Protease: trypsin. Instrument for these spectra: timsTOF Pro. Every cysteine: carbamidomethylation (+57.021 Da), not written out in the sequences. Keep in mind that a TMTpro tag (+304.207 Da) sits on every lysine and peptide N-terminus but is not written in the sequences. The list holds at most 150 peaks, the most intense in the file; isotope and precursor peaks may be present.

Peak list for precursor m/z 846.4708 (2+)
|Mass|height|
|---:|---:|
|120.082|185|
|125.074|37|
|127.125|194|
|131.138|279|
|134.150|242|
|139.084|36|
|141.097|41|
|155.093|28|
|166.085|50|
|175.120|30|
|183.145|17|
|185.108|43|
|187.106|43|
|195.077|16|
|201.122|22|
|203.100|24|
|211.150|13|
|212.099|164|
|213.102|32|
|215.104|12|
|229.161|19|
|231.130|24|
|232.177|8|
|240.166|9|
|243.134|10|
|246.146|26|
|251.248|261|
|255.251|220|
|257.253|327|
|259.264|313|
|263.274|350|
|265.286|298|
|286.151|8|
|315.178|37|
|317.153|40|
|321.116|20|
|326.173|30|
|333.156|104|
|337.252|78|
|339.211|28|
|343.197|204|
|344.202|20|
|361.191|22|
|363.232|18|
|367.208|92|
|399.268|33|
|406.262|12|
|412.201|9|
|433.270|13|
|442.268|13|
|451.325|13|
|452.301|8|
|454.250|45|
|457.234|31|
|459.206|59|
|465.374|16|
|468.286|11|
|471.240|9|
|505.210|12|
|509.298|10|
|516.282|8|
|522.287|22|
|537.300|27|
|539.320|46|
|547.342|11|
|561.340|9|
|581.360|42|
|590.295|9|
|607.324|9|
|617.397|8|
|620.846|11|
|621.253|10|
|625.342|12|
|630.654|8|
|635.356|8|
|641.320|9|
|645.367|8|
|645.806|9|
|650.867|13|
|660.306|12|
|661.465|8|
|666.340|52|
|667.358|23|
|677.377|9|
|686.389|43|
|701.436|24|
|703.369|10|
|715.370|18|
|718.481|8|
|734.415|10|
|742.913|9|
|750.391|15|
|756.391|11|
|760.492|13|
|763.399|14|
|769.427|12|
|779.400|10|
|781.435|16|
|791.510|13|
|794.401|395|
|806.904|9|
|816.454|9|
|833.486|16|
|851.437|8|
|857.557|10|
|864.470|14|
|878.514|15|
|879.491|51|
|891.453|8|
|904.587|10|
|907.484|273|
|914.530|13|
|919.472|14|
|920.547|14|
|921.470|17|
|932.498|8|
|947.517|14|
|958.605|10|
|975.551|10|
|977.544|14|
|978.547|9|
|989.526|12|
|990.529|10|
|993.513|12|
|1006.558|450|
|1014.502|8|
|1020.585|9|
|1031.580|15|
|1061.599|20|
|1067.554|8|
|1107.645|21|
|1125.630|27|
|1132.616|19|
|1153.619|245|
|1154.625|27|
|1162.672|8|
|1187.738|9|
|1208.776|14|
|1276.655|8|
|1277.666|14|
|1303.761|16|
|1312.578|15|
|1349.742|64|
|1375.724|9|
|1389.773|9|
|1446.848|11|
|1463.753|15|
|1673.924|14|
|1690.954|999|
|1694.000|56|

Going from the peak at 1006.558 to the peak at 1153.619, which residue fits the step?
The peaks are 147.061 apart, matching phenylalanine (F) with residue mass 147.068.

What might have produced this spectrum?
TMEQIVFPVPNI (0.99)

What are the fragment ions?
y2	246.146
y3	343.197
y4	442.268
y5	539.320
y6	686.389
b1	406.262
b2	537.300
b3	666.340
b4	794.401
b5	907.484
b6	1006.558
b7	1153.619
b9	1349.742
y3-NH3	326.173
y5-NH3	522.287
b6-NH3	989.526
a2	509.298
a5	879.491
a7	1125.630
imm(F)	120.082
reporter ion	127.125
reporter ion	131.138
reporter ion	134.150
y3 M+1	344.202
b6-NH3 M+1	990.529
b7 M+1	1154.625

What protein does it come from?
Inositol 1,4,5-trisphosphate receptor (Itpr2, A0A9J7GKX5), residues 2157 to 2168; the same sequence is also encoded elsewhere (other genes: 2).

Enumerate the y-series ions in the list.
y2, y3, y4, y5 and y6.